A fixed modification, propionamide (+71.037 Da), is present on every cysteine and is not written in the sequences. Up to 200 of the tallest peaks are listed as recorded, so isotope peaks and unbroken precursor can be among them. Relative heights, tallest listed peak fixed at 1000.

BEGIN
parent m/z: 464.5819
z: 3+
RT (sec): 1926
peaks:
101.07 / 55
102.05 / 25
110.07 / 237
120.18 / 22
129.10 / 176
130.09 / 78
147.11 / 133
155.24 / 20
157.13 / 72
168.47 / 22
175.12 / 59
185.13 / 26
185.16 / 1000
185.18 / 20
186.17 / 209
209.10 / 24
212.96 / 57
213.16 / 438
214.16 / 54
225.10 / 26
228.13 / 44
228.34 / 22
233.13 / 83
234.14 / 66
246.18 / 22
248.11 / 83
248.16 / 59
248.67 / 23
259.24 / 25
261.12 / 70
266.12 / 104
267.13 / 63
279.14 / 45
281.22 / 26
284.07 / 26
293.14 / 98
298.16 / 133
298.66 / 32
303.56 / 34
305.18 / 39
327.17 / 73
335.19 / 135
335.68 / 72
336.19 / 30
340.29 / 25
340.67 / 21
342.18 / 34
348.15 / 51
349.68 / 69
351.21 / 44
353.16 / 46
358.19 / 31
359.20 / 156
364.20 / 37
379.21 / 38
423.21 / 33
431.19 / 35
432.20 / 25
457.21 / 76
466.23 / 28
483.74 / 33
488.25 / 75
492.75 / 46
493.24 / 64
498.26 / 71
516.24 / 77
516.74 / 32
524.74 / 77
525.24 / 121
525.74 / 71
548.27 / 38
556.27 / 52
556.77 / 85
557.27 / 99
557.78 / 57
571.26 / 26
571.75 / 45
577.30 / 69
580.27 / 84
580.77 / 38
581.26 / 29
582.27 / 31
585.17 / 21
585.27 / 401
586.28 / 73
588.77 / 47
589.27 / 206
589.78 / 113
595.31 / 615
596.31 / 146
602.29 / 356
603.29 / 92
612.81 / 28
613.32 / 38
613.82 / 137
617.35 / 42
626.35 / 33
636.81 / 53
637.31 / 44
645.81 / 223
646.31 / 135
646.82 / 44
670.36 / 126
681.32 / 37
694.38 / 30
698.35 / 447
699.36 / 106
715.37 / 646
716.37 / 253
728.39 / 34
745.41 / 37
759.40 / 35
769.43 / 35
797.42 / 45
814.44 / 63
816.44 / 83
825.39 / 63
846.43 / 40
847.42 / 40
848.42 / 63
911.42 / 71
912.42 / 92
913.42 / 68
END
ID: QRGDQLVPYSTK
ID confidence: high
Other contenders: none close
Formula: C60H98N18O20
Mass error: +2.4 ppm
Share of listed intensity explained: 29%
Taxon: Bos taurus
Precursor neutral mass: 1390.724 Da
Stretches of unproven order: Q1-D4
Fragment assignments: [(595.31, "y5"), (698.35, "b6"), (585.27, "b5"), (129.10, "y1-H2O"), (596.31, "y5 iso1"), (335.19, "y3"), (298.16, "y5²⁺"), (147.11, "y1"), (670.36, "a6"), (699.36, "b6 iso1"), (293.14, "b5²⁺"), (130.09, "y1-NH3"), (457.21, "b4"), (586.28, "b5 iso1"), (498.26, "y4"), (577.30, "y5-H2O"), (349.68, "b6²⁺"), (248.16, "y2"), (101.07, "a1"), (348.15, "internal-PYS"), (797.42, "b7"), (681.32, "b6-NH3"), (769.43, "a7"), (336.19, "y3 iso1"), (694.38, "y6")]

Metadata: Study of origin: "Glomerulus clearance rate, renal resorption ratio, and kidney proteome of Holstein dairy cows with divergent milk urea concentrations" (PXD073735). Sample from Bos taurus. Sample details: strain: German Holstein; material: kidney cortex and medulla; medium: total mixed ration, 15% crude protein. The peptides result from digestion with trypsin. These spectra were measured on Q Exactive HF.